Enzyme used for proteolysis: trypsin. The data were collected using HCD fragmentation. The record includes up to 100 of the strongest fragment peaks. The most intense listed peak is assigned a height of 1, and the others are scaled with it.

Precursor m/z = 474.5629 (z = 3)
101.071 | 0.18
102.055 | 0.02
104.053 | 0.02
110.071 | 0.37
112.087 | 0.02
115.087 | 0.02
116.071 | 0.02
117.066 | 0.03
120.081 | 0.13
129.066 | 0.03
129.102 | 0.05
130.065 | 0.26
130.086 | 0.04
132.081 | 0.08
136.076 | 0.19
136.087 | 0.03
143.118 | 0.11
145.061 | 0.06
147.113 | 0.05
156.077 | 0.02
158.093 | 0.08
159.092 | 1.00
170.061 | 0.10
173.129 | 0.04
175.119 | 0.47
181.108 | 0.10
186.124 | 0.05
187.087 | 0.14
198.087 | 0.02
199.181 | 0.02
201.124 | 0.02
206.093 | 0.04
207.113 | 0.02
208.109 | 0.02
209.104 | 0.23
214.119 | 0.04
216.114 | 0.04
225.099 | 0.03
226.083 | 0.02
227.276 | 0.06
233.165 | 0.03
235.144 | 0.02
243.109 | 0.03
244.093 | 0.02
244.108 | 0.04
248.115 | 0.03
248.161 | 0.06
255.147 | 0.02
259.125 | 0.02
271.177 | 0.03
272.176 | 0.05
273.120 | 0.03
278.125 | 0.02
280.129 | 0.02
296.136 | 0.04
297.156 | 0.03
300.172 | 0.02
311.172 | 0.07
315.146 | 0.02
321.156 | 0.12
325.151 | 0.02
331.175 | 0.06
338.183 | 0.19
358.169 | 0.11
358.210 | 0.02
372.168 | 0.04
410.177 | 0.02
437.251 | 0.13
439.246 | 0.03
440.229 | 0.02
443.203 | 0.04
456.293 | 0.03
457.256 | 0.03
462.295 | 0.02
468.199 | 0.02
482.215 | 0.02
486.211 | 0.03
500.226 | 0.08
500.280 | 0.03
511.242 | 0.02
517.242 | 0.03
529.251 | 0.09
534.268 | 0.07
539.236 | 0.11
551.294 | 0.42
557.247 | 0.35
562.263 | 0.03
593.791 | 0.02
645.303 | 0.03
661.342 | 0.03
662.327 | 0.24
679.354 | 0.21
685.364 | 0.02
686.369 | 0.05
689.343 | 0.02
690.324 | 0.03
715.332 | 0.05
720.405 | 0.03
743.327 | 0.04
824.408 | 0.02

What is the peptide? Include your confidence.
* HASFGGWQNVYR | firm

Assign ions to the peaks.
* 101.071 = immonium Q
* 110.071 = immonium H
* 112.087 = immonium R-NH3
* 120.081 = immonium F
* 136.076 = immonium Y
* 158.093 = y1-NH3
* 159.092 = immonium W
* 175.119 = y1
* 181.108 = a2
* 186.124 = NV-CO internal
* 209.104 = b2
* 214.119 = NV internal
* 216.114 = GW-CO internal
* 243.109 = QN internal
* 244.108 = GW internal
* 278.125 = b3-H2O
* 296.136 = b3
* 315.146 = WQ internal
* 321.156 = y2-NH3
* 338.183 = y2
* 372.168 = b7++
* 437.251 = y3
* 443.203 = b4
* 482.215 = b5-H2O
* 486.211 = GWQN internal
* 500.226 = b5
* 529.251 = a6
* 534.268 = y4-NH3
* 539.236 = b6-H2O
* 551.294 = y4
* 557.247 = b6
* 662.327 = y5-NH3
* 679.354 = y5
* 715.332 = a7
* 743.327 = b7

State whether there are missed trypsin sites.
Zero missed sites.

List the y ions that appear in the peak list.
y1, y2, y3, y4 and y5.

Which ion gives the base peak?
Peak m/z 159.092 -> immonium W: the immonium ion of tryptophan.

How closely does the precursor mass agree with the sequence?
The calculated m/z comes out at 474.5618, for an error of +2.3 ppm.